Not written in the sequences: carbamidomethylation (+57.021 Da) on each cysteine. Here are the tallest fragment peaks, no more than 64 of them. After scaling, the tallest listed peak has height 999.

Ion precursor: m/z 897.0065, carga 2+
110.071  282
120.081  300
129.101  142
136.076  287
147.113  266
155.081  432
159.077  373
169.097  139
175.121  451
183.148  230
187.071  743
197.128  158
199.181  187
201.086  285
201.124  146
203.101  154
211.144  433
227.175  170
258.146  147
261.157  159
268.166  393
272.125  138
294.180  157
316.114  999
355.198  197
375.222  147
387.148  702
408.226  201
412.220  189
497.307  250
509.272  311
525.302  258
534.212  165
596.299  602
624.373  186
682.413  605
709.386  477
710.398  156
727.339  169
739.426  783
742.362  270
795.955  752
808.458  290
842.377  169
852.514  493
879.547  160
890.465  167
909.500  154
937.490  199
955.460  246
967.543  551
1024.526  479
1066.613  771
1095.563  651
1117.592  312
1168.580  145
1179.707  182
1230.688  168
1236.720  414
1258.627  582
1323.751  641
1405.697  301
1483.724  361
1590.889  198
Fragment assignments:
ion	m/z
y1-H2O+	129.101
y1+	147.113
b2+	203.101
y2-H2O+	258.146
PGL internal	268.166
PGLS internal	355.198
y3+	375.222
PGLSG internal	412.220
y10-NH3++	525.302
b7-H2O+	596.299
y6+	682.413
b8-H2O+	709.386
y14-NH3++	710.398
y7+	739.426
y16++	795.955
b9-H2O+	808.458
y8+	852.514
y9+	967.543
y10+	1066.613
y11+	1179.707
y12+	1236.720
y13+	1323.751
y16+	1590.889
Proposed sequence: TTPGLSGIVDLGPPLVEK (0.99)
Modified residues: none; Error: +0.1 ppm; Matched intensity: 41%; Residues the ladder does not order: P3-L5, P13-L15, V16-E17
Further peaks fit a co-eluting peptide: DAEAFYASEVLSTNFK (2+), giving b2+ 187.071, y2+ 294.180, b3+ 316.114, b4+ 387.148, y3+ 408.226, y4+ 509.272, y9+ 1024.526, y10+ 1095.563, y11+ 1258.627, y12+ 1405.697

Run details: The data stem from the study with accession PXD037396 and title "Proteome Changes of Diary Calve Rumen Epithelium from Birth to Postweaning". The sample under study is from Bos taurus. Recorded for this sample: strain: Holstein; material: rumen epithelium. The proteins were cleaved with trypsin. Data were collected with HCD fragmentation on Q Exactive HF.